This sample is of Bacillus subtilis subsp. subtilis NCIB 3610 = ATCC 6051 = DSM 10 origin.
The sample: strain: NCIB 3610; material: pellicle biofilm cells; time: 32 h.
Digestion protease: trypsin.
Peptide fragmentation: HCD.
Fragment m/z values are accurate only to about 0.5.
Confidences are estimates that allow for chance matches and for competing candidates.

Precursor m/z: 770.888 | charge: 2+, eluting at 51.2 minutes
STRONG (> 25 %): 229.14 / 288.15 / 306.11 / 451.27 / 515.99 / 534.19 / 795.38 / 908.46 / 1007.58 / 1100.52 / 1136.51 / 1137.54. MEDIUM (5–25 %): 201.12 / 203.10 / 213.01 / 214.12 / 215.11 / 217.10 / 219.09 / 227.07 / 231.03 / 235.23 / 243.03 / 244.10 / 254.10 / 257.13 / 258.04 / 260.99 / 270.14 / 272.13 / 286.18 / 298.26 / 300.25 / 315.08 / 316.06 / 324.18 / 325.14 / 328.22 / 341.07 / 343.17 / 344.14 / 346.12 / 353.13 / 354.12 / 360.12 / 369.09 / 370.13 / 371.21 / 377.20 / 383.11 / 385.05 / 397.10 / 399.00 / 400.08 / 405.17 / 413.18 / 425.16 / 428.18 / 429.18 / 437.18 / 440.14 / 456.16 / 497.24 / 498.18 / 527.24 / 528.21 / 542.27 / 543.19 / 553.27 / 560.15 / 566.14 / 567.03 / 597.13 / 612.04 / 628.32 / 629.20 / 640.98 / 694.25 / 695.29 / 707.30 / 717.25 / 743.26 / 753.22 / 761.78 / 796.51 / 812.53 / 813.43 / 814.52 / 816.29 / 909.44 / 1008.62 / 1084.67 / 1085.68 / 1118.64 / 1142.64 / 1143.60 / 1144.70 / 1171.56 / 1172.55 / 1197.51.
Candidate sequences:
  SSMVEVLTQDYIR [high, 99%]
Chemical formula: C66H109N17O23S
Share of listed intensity explained: 34%
Bonds covered: 8 of 12
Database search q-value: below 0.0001
Protein match: Dipeptide transport system permease protein DppB (dppB, P26903)
Residues: 193-205
Species: Bacillus subtilis
Stretches of unproven order: S1-M3, Q9-D10, I12-R13
Ions assigned:
270.14,y2-H2O+
288.15,y2+
306.11,b3+
377.20,a4+
405.17,b4+
451.27,y3+
534.19,b5+
694.25,y5+
761.78,prec-H2O++
795.38,y6+
796.51,y6+ isotope
908.46,y7+
909.44,y7+ isotope
1007.58,y8+
1008.62,y8+ isotope
1136.51,y9+
1137.54,y9+ isotope